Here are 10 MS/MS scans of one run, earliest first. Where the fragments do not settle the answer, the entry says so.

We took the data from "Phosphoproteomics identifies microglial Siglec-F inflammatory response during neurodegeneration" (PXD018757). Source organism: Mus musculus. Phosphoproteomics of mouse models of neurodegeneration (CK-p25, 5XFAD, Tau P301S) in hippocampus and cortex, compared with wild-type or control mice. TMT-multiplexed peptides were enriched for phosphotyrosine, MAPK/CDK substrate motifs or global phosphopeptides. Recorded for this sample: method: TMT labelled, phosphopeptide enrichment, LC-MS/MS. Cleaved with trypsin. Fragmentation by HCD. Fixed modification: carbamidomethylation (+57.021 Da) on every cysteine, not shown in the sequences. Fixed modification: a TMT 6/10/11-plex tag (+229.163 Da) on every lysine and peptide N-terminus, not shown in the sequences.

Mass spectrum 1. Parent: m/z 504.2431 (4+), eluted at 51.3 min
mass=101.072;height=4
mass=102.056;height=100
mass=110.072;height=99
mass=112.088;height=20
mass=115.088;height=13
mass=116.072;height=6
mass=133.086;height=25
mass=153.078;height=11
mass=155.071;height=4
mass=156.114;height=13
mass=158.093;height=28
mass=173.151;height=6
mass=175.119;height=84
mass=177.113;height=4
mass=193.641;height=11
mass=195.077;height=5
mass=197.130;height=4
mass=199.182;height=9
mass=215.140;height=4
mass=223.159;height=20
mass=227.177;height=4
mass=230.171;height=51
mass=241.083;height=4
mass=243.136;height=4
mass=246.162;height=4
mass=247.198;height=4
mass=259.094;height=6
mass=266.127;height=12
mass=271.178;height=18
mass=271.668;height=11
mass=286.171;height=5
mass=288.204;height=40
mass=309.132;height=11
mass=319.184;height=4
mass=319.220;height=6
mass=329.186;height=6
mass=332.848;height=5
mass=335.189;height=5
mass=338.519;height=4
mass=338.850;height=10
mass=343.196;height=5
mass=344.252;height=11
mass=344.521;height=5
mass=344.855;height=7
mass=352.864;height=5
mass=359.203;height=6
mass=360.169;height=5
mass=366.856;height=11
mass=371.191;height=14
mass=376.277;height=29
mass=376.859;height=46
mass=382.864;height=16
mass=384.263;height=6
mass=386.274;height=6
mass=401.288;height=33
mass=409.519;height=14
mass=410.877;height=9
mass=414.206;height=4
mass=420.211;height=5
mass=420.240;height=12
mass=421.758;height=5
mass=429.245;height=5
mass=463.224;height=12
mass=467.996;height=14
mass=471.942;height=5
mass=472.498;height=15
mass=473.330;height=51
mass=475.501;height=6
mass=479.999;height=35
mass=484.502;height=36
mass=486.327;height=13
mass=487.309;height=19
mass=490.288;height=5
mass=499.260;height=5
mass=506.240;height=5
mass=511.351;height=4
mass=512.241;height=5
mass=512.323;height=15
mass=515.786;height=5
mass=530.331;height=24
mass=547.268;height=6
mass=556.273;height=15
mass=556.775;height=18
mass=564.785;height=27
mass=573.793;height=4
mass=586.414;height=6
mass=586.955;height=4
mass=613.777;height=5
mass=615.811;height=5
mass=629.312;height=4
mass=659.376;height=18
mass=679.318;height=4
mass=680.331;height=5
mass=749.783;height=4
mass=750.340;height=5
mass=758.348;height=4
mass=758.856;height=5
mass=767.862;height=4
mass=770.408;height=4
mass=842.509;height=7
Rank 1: RS(+79.97)SGREEDEEELLR
Confidence: weak, 55%
Could also be: RSS(+79.97)GREEDEEELLR [weak, 45%]
Fragment ions (top candidate): 102.056 (immonium E); 175.119 (y_1); 230.171 (whole tag); 288.204 (y_2); 401.288 (y_3); 158.093 (y_1-NH3); 564.785 (b_8-H3PO4^2); 530.331 (y_4); 112.088 (immonium R-NH3); 271.178 (y_2-NH3); 659.376 (y_5); 512.323 (y_4-H2O); 409.519 (b_8^3); 271.668 (b_3-H3PO4^2); 193.641 (b_1^2); 384.263 (y_3-NH3); 386.274 (b_1); 758.856 (b_11-H3PO4^2 13C); 613.777 (b_8^2); 629.312 (b_9-H3PO4^2); 758.348 (b_11-H3PO4^2); 770.408 (y_6-H2O); 679.318 (b_4-H2O)

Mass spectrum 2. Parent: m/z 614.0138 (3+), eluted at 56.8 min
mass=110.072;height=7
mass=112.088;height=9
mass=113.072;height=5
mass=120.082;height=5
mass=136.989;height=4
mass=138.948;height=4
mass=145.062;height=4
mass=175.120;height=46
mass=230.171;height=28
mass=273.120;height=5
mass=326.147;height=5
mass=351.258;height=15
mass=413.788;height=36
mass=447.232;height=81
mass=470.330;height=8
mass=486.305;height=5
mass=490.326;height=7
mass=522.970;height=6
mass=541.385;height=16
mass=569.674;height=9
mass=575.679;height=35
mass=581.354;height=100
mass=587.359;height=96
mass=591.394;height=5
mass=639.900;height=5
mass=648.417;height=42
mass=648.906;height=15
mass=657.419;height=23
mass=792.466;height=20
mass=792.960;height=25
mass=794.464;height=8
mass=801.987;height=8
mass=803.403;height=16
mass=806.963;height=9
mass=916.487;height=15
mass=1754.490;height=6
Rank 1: KRT(+79.97)LGLADSGQR
Confidence: strong, 90%
Fragment ions: 581.354 (precursor-H3PO4^3); 447.232 (y_4); 175.120 (y_1); 648.417 (b_8-H3PO4^2); 413.788 (b_3-H3PO4^2); 230.171 (whole tag); 803.403 (y_8); 916.487 (y_9); 112.088 (immonium R-NH3); 470.330 (b_4-H3PO4^2); 273.120 (y_5-NH3^2); 145.062 (internal SG)

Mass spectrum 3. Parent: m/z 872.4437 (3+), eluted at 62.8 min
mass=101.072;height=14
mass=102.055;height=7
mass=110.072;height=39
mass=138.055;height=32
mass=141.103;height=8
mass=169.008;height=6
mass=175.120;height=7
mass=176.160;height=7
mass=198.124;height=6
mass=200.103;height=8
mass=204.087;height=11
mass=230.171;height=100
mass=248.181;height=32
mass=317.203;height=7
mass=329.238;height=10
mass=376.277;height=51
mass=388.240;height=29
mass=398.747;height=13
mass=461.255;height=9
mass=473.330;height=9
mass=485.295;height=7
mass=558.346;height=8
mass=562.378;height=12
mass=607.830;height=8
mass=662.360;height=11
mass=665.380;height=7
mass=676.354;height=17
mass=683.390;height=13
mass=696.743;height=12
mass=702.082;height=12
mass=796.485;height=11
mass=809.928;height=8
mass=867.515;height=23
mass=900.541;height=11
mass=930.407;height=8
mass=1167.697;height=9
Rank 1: SAPPTLAQAQGSQGES(+79.97)PHSVK
Confidence: moderate, 75%
Could also be: SAPPTLAQAQGS(+79.97)QGESPHSVK [very weak, 15%]
Fragment ions (top candidate): 230.171 (whole tag); 376.277 (y_1); 110.072 (immonium H); 388.240 (b_2); 867.515 (b_7); 101.072 (immonium Q); 398.747 (y_5^2); 683.390 (b_5); 562.378 (y_3); 796.485 (b_6); 665.380 (b_5-H2O); 485.295 (b_3); 102.055 (immonium E); 317.203 (b_1)

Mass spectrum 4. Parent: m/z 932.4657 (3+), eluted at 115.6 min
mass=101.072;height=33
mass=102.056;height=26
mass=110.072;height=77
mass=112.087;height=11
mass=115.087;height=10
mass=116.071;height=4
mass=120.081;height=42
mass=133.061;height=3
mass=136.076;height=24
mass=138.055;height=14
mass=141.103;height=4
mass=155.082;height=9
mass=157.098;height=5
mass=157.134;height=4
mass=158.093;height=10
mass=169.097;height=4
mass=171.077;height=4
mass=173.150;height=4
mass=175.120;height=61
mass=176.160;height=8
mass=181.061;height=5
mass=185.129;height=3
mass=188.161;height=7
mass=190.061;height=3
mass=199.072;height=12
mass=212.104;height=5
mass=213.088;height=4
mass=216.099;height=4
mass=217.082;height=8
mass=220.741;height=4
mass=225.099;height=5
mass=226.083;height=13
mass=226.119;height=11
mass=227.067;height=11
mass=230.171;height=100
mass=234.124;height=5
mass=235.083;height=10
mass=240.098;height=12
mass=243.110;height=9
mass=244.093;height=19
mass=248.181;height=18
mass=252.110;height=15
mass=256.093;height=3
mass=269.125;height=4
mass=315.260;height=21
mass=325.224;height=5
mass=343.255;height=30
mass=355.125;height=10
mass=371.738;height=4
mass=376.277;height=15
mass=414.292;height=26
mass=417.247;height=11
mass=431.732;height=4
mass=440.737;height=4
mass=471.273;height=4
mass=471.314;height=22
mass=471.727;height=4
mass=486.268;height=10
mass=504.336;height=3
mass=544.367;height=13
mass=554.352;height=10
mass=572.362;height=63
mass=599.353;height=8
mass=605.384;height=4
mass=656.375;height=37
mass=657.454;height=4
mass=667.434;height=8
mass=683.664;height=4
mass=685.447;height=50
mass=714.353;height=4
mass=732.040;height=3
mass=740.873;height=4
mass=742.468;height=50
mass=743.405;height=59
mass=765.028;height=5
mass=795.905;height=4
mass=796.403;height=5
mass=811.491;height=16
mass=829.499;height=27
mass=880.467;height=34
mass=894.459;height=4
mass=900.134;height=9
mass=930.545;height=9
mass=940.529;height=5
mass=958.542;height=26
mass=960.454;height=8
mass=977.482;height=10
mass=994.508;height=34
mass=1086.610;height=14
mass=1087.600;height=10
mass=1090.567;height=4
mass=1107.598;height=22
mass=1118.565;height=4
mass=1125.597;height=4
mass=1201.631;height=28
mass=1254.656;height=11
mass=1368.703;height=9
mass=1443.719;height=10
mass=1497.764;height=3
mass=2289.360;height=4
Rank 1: LAGTLGSEQDQNFLNHSGIS(+79.97)LER
Confidence: very strong, 99%
Fragment ions: 230.171 (whole tag); 110.072 (immonium H); 572.362 (b_4); 175.120 (y_1); 743.405 (y_7-H3PO4); 742.468 (b_6); 685.447 (b_5); 120.081 (immonium F); 656.375 (y_6-H3PO4); 880.467 (y_8-H3PO4); 994.508 (y_9-H3PO4); 101.072 (immonium Q); 343.255 (b_1); 1201.631 (b_10); 829.499 (b_7); 958.542 (b_8); 414.292 (b_2); 102.056 (immonium E); 1107.598 (y_10-H3PO4); 471.314 (b_3); 315.260 (a_1); 244.093 (internal QD); 811.491 (b_7-H2O); 252.110 (internal NH); 1086.610 (b_9); 544.367 (a_4); 199.072 (internal SE-H2O); 417.247 (y_3); 1254.656 (y_11-H3PO4); 112.087 (immonium R-NH3); 554.352 (b_4-H2O); 158.093 (y_1-NH3); 486.268 (y_4-H3PO4); 1443.719 (b_12); 930.545 (a_8); 1368.703 (y_12-H3PO4); 243.110 (internal QN); 599.353 (y_5-H3PO4); 217.082 (internal SE); 667.434 (b_5-H2O); 225.099 (internal HS); 940.529 (b_8-H2O); 657.454 (a_5); 440.737 (y_8-H3PO4^2); 216.099 (internal QD-CO)

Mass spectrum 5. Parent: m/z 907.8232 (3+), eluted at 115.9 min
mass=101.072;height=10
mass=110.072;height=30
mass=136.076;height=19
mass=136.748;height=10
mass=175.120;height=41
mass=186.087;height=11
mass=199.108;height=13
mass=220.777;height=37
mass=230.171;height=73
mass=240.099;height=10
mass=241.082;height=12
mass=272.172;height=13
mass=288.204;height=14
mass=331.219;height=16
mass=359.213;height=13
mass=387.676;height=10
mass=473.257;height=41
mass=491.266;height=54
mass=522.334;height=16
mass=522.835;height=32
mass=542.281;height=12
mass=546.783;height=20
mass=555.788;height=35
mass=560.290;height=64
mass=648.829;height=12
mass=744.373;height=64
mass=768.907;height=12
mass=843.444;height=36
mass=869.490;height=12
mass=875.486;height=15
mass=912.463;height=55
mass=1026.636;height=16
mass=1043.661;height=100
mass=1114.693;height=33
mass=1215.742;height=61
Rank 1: ENSPSVS(+79.97)PTANITAPFGLKPR
Confidence: strong, 85%
Could also be: ENSPSVSPT(+79.97)ANITAPFGLKPR [very weak, 10%]
Fragment ions (top candidate): 1043.661 (y_7); 230.171 (whole tag); 744.373 (b_5); 560.290 (b_3); 1215.742 (y_9); 912.463 (b_7-H3PO4); 175.120 (y_1); 473.257 (b_2); 843.444 (b_6); 1114.693 (y_8); 1026.636 (y_7-NH3); 522.334 (y_7^2); 331.219 (a_1); 359.213 (b_1); 272.172 (y_2); 199.108 (internal PT); 542.281 (b_3-H2O); 186.087 (internal AN)

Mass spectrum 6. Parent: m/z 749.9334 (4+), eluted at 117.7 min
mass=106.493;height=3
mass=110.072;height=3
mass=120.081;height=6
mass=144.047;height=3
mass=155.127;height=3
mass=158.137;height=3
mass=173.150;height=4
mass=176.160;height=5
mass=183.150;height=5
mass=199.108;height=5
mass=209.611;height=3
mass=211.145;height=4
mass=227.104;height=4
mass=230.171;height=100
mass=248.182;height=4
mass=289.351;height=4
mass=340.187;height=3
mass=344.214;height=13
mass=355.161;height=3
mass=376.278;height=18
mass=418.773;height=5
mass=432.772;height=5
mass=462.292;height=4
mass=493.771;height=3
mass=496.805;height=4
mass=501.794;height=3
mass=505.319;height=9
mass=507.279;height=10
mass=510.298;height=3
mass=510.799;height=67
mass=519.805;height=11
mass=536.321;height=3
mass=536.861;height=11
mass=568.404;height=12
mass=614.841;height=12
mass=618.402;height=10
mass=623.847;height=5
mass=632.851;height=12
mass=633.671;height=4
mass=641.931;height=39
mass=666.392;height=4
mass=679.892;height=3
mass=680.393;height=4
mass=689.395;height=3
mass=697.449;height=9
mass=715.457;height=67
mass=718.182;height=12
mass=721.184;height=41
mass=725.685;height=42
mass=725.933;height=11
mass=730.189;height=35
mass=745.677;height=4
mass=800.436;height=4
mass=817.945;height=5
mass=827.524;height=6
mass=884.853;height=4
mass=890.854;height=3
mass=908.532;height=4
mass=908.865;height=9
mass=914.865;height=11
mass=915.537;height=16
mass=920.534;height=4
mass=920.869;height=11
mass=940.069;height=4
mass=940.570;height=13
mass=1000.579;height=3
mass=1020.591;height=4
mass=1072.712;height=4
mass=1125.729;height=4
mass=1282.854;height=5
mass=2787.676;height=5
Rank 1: NYKSS(+79.97)PEIQEPIKPLEK
Confidence: strong, 90%
Could also be: NYKS(+79.97)SPEIQEPIKPLEK [very weak, 10%]
Fragment ions (top candidate): 230.171 (whole tag); 510.799 (b_5-H3PO4^2); 715.457 (y_4); 641.931 (y_7^2); 376.278 (y_1); 344.214 (b_1); 568.404 (internal PIK); 536.861 (y_5^2); 618.402 (y_3); 507.279 (b_2); 505.319 (y_2); 697.449 (y_4-H2O); 623.847 (b_7-H3PO4^2); 432.772 (b_3^2); 1282.854 (y_7); 745.677 (precursor-NH3^4); 940.069 (y_12^2); 1072.712 (y_5); 680.393 (b_8-H3PO4^2); 1020.591 (b_5-H3PO4); 355.161 (internal QEP); 340.187 (internal PEI)

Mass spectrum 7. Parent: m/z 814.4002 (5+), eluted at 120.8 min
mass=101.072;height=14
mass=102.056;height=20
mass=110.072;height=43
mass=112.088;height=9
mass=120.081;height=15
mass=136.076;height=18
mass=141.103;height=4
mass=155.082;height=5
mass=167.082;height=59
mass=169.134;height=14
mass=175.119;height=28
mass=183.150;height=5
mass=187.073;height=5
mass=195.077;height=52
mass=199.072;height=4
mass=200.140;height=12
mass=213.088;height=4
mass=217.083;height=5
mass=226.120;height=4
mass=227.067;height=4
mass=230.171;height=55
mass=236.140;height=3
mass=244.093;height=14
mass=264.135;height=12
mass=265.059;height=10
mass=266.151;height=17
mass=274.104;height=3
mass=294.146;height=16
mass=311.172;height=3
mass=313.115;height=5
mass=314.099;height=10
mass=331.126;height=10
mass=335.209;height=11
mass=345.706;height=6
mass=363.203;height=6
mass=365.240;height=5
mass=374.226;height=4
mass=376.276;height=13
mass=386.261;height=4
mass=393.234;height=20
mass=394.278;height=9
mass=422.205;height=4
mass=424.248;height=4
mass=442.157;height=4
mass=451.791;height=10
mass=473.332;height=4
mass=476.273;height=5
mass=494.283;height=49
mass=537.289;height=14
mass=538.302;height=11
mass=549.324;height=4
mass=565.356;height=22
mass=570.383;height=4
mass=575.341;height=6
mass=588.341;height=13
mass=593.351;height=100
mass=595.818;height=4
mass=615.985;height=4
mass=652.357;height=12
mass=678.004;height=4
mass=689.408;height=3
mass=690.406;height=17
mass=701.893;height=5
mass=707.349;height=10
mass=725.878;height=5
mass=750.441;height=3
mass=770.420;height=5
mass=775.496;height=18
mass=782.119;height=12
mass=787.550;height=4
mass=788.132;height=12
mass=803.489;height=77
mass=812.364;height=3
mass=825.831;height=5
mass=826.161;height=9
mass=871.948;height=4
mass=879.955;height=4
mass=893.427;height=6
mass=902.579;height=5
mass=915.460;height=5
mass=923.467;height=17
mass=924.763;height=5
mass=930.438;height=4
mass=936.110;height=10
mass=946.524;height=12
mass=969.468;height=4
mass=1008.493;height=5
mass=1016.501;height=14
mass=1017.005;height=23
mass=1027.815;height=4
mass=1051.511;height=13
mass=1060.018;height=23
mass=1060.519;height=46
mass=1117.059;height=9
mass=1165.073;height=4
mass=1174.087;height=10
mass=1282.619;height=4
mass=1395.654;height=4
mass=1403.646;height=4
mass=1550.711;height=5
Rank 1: YTVPLPS(+79.97)PVQDSENLSGESGSFYEGTDDKVRR
Confidence: strong, 85%
Fragment ions: 593.351 (b_3); 803.489 (b_5); 230.171 (whole tag); 494.283 (b_2); 1060.519 (y_17^2 13C); 175.119 (y_1); 1060.018 (y_17^2); 1017.005 (y_16^2 13C); 565.356 (a_3); 393.234 (b_1); 102.056 (immonium E); 775.496 (a_5); 136.076 (immonium Y); 923.467 (y_14^2); 690.406 (b_4); 120.081 (immonium F); 1016.501 (y_16^2); 101.072 (immonium Q); 588.341 (y_8^2); 1051.511 (y_17-NH3^2); 331.126 (internal QDS); 451.791 (y_5^2); 112.088 (immonium R-NH3); 394.278 (y_4^2); 575.341 (b_3-H2O); 476.273 (b_2-H2O); 365.240 (a_1); 313.115 (internal QDS-H2O); 902.579 (y_5); 725.878 (y_10-NH3^2); 787.550 (y_4); 879.955 (y_13^2); 615.985 (y_14^3); 1165.073 (y_19-NH3^2); 678.004 (y_16^3); 274.104 (internal SGE)

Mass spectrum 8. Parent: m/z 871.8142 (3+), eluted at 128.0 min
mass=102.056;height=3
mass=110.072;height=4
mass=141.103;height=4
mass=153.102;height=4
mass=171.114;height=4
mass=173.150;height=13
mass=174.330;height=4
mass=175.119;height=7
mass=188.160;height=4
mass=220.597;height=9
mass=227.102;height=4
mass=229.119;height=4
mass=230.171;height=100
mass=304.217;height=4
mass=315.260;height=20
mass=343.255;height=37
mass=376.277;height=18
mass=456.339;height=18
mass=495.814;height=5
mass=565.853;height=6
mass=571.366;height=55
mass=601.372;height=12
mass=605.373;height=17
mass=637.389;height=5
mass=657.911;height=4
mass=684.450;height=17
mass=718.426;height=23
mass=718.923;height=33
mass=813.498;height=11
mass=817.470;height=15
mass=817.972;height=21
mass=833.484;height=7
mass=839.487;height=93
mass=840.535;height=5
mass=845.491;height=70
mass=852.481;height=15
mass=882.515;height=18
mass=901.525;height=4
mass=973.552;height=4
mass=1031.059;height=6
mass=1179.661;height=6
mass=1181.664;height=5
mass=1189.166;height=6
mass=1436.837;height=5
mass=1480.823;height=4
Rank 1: LIDLES(+79.97)PTPESQKNFK
Confidence: very strong, 98%
Fragment ions: 230.171 (whole tag); 571.366 (b_3); 343.255 (b_1); 718.923 (y_8^2 13C); 718.426 (y_8^2); 817.972 (y_10^2 13C); 315.260 (a_1); 456.339 (b_2); 882.515 (b_6-H3PO4); 376.277 (y_1); 605.373 (y_6^2); 684.450 (b_4); 817.470 (y_10^2); 813.498 (b_5); 637.389 (y_3); 102.056 (immonium E)

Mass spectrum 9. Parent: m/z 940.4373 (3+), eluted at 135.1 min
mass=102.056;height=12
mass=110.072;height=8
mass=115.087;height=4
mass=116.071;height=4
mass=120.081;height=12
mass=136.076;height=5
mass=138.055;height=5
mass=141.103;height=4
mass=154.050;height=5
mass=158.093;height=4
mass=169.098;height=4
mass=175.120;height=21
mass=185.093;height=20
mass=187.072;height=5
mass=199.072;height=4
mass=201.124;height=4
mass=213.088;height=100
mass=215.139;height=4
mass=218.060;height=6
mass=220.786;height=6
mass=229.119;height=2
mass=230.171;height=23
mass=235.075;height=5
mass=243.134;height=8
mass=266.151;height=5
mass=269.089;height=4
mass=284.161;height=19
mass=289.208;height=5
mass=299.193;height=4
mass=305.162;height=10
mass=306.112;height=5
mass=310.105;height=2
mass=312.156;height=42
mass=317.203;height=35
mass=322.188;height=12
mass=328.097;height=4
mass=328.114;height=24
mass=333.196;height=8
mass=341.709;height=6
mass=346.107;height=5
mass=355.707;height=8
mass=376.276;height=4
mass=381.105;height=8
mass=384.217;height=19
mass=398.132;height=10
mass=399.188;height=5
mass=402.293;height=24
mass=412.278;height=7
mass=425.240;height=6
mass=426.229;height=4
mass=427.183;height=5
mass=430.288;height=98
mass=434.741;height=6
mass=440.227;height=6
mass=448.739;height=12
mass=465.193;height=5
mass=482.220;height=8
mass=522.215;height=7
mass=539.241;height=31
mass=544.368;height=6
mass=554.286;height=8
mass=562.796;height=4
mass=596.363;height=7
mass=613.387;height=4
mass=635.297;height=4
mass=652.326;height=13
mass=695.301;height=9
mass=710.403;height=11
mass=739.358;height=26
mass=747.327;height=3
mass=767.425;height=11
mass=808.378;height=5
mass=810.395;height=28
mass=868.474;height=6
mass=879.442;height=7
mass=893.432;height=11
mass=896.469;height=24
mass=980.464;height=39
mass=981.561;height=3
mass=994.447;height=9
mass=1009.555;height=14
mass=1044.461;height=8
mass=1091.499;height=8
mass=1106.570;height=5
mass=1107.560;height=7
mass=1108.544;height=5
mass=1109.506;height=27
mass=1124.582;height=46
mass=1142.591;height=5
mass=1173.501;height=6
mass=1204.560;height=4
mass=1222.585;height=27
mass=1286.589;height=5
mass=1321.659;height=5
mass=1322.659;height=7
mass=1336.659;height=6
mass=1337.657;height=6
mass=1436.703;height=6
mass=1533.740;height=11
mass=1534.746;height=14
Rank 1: SLPS(+79.97)NGELDPDVLESM(+15.99)ASLGCFR
Confidence: very strong, 99%
Fragment ions: 213.088 (internal DP); 430.288 (b_2); 1124.582 (b_9-H3PO4); 312.156 (internal PDV); 980.464 (y_9-CH4SO); 317.203 (b_1); 539.241 (y_4); 810.395 (y_7); 1222.585 (y_11-CH4SO); 1109.506 (y_10-CH4SO); 739.358 (y_6); 328.114 (internal DPD); 896.469 (b_7-H3PO4); 402.293 (a_2); 230.171 (whole tag); 175.120 (y_1); 185.093 (internal DP-CO); 1534.746 (y_14-CH4SO 13C); 1009.555 (b_8-H3PO4); 652.326 (y_5); 102.056 (immonium E); 120.081 (immonium F); 322.188 (y_2); 1533.740 (y_14-CH4SO); 767.425 (b_6-H3PO4); 893.432 (y_8-CH4SO); 710.403 (b_5-H3PO4); 305.162 (y_2-NH3); 994.447 (b_7); 554.286 (internal PDVLE); 1044.461 (y_9); 482.220 (y_3); 243.134 (internal EL); 596.363 (b_4-H3PO4); 412.278 (b_2-H2O); 522.215 (y_4-NH3); 1322.659 (y_12-CH4SO 13C); 218.060 (internal GC); 1337.657 (b_11-H3PO4 13C); 1173.501 (y_10); 1336.659 (b_11-H3PO4); 425.240 (internal PDVL); 187.072 (internal GE); 306.112 (internal SM(+15.99)A); 427.183 (internal DPDV); 1321.659 (y_12-CH4SO); 289.208 (a_1); 235.075 (internal SM(+15.99)); 1286.589 (y_11); 465.193 (y_3-NH3); 808.378 (b_5); 201.124 (internal SL); 215.139 (internal EL-CO); 158.093 (y_1-NH3); 635.297 (y_5-NH3); 229.119 (internal LD)

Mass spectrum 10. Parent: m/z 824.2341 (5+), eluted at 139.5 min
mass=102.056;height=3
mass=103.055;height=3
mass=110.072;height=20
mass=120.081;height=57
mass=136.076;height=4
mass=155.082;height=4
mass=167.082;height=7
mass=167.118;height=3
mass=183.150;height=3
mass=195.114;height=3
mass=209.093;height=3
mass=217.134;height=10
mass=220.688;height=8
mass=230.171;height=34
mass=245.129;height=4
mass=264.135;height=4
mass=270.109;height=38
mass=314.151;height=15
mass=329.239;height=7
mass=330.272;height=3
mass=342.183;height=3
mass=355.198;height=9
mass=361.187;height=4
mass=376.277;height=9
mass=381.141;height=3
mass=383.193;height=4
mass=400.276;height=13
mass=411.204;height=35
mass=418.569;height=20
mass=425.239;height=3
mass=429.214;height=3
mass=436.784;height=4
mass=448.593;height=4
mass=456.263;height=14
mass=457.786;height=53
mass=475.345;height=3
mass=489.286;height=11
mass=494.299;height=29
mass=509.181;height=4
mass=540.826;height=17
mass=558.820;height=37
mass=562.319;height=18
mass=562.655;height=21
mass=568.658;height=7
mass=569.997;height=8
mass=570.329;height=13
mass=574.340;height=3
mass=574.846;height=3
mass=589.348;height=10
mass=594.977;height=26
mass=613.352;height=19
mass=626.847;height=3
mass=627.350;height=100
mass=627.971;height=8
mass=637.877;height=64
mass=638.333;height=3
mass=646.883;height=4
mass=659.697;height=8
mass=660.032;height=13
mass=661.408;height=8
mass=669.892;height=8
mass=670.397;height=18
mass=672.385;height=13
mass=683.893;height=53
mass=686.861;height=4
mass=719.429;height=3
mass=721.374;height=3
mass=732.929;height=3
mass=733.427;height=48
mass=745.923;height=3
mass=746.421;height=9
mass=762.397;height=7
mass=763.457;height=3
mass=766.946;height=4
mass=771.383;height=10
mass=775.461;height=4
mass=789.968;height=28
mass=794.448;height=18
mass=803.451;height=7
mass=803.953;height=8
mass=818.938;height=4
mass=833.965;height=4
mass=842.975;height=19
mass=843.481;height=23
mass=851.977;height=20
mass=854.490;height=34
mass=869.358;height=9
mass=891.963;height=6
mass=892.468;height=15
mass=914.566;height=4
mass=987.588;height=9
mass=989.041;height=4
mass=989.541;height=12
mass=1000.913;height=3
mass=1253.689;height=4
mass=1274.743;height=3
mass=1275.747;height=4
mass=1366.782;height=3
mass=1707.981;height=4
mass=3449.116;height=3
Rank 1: GIKDDEHIVLEPGDLFPPFS(+79.97)PPPS(+79.97)PRGEVK
Confidence: very strong, 99%
Fragment ions: 627.350 (b_7^2); 637.877 (y_10-H3PO4^2); 120.081 (immonium F); 457.786 (y_6^2); 683.893 (b_8^2); 733.427 (b_9^2); 270.109 (internal PGD); 558.820 (b_6^2); 854.490 (b_11^2); 230.171 (whole tag); 494.299 (b_5^2); 789.968 (b_10^2); 110.072 (immonium H); 418.569 (b_7^3); 540.826 (y_8-H3PO4^2); 456.263 (b_8^3); 400.276 (b_2); 570.329 (b_11^3 13C); 660.032 (b_14^3 13C); 489.286 (b_9^3); 217.134 (internal FP-CO); 589.348 (y_9-H3PO4^2); 376.277 (y_1); 987.588 (b_5); 746.421 (b_16^3); 569.997 (b_11^3); 661.408 (y_4); 659.697 (b_14^3); 891.963 (y_14-H3PO4^2); 914.566 (y_6); 1253.689 (b_7); 686.861 (y_10^2); 383.193 (internal PGDL); 989.041 (b_14^2); 361.187 (y_7^3); 155.082 (internal PG); 1275.747 (y_10-H3PO4 13C); 509.181 (internal PPFS(+79.97)); 245.129 (internal FP); 1707.981 (b_11); 436.784 (b_4^2); 638.333 (y_9^2); 167.118 (internal PP-CO); 195.114 (internal PP); 475.345 (y_2); 721.374 (y_11-H3PO4^2); 342.183 (internal FPP); 1274.743 (y_10-H3PO4); 102.056 (immonium E); 1366.782 (b_8)